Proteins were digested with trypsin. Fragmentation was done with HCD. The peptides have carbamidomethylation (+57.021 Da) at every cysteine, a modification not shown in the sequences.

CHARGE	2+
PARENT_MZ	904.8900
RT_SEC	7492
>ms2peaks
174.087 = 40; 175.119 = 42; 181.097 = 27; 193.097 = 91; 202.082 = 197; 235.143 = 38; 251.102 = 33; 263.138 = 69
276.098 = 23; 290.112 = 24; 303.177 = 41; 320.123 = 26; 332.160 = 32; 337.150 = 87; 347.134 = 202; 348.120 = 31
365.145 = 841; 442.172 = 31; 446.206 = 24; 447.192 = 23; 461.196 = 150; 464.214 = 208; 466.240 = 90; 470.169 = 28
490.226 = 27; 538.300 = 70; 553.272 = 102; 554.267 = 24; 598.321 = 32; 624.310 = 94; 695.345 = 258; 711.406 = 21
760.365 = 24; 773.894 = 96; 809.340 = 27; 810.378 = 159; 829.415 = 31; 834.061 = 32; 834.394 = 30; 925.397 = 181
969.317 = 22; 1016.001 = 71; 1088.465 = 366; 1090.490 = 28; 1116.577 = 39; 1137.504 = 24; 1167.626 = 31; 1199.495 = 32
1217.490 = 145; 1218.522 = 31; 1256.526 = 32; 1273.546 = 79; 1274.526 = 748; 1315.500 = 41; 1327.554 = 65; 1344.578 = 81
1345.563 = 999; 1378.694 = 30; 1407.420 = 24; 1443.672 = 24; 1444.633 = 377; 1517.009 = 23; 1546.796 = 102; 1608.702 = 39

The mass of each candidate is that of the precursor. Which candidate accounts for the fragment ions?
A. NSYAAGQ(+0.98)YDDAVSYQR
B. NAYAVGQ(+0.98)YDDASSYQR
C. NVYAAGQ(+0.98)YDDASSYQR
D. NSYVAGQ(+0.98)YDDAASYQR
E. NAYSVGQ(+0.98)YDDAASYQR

It is D, NSYVAGQ(+0.98)YDDAASYQR.

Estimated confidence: 99%
Peak assignments: [(1345.56, "y12"), (365.15, "b3"), (1274.53, "y11"), (1444.63, "y13"), (1088.47, "y9"), (695.35, "y6"), (464.21, "b4"), (347.13, "b3-H2O"), (202.08, "b2"), (925.40, "y8"), (810.38, "y7"), (553.27, "y4"), (624.31, "y5"), (466.24, "y3"), (337.15, "a3"), (263.14, "YV internal"), (1327.55, "y12-H2O"), (175.12, "y1"), (303.18, "y2"), (174.09, "a2"), (235.14, "YV-CO internal"), (251.10, "SY internal"), (1199.50, "y10-H2O"), (348.12, "b3-NH3"), (446.21, "b4-H2O"), (447.19, "b4-NH3")]